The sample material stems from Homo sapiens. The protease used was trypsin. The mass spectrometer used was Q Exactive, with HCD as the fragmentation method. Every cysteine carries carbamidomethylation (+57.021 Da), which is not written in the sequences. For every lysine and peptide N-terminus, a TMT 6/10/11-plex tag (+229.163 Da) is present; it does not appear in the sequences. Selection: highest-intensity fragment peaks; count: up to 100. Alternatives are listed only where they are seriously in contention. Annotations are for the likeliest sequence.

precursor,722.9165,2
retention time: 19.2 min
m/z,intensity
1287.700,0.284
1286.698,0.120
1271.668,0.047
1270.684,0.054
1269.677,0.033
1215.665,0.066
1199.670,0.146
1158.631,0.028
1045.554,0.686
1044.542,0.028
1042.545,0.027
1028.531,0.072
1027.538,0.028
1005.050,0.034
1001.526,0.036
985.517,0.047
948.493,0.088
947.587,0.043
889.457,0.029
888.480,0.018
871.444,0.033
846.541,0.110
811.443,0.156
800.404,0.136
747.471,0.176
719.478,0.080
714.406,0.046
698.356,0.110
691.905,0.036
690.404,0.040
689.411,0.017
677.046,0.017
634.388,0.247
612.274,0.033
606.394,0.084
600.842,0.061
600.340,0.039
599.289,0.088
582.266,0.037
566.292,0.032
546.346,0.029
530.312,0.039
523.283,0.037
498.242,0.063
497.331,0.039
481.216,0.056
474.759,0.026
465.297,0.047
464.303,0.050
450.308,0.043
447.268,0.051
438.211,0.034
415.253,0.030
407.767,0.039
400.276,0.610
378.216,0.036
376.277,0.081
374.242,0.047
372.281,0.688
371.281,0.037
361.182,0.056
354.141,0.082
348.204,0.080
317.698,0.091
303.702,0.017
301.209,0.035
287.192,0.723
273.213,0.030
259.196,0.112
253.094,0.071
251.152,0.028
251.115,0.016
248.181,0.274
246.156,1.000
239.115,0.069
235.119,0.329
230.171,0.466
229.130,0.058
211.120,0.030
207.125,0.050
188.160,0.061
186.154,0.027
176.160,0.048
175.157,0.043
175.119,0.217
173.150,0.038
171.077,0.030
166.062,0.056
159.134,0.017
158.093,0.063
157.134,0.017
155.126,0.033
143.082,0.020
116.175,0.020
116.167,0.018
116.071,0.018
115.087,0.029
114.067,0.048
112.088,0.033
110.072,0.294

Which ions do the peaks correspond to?
110.072 -> imm(H), 112.088 -> imm(R-NH3), 158.093 -> y1-NH3, 175.119 -> y1, 207.125 -> internal-PH-CO, 211.120 -> internal-TH-CO, 229.130 -> y2-NH3, 230.171 -> cleaved tag, 235.119 -> internal-PH, 239.115 -> internal-TH, 246.156 -> y2, 251.152 -> internal-HL, 253.094 -> internal-HD, 259.196 -> a1, 287.192 -> b1, 348.204 -> internal-IPH, 354.141 -> internal-THD, 361.182 -> y3, 372.281 -> a2, 374.242 -> b5++, 400.276 -> b2, 447.268 -> internal-PHLV, 465.297 -> b7-H2O++, 474.759 -> y8++, 481.216 -> y4-NH3, 497.331 -> b3, 498.242 -> y4, 523.283 -> y9++, 582.266 -> y5-NH3, 599.289 -> y5, 600.340 -> b9++, 606.394 -> a4, 634.388 -> b4, 698.356 -> y6, 714.406 -> p-NH3++, 719.478 -> a5, 747.471 -> b5, 811.443 -> y7, 846.541 -> b6, 947.587 -> b7, 948.493 -> y8, 1027.538 -> y9-H2O, 1028.531 -> y9-NH3, 1045.554 -> y9, 1158.631 -> y10, 1199.670 -> b9

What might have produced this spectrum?
GIPHLVTHDAR - 0.99